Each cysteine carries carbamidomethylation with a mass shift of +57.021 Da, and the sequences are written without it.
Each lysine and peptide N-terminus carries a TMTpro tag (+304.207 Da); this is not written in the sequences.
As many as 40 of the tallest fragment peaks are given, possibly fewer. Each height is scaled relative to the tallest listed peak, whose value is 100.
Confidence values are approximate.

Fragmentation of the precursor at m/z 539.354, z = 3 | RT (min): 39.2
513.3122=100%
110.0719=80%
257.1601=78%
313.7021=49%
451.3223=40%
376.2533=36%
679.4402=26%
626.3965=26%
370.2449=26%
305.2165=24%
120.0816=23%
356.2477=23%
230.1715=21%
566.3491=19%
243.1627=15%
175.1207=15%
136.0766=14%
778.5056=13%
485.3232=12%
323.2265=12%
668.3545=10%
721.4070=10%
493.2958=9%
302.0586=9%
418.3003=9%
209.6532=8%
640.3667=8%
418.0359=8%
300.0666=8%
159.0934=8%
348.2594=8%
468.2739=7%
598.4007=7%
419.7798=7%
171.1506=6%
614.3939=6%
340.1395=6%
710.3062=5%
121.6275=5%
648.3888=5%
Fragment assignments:
ion	m/z
y1 +K	451.32
y2 +D	566.35
y3 +L	679.44
y4 +V	778.51
b1 +A	376.25
b2 +H	513.31
b2^2	257.16
b3 +L	626.40
b3^2	313.70
b4^2 +I	370.24
b5^2 +V	419.78
a1	348.26
a2	485.32
a3	598.40
imm(H)	110.07
cleaved tag	305.22
Putative IDs:
- AHLIVVLDK (confidence 99%)
Molecular formula: C63[13C]14H132N14[15N]4O18 | Monoisotopic mass: 1615.0318 Da | Intensity explained: 69% | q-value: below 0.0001 | Measured neutral mass: 1615.040 Da | Residues the ladder does not order: none

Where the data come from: Organism(s): Mus musculus. Conditions of this sample: material: medial prefrontal cortex. Peptides were generated by digestion with trypsin. Spectrometer: Orbitrap Fusion Lumos.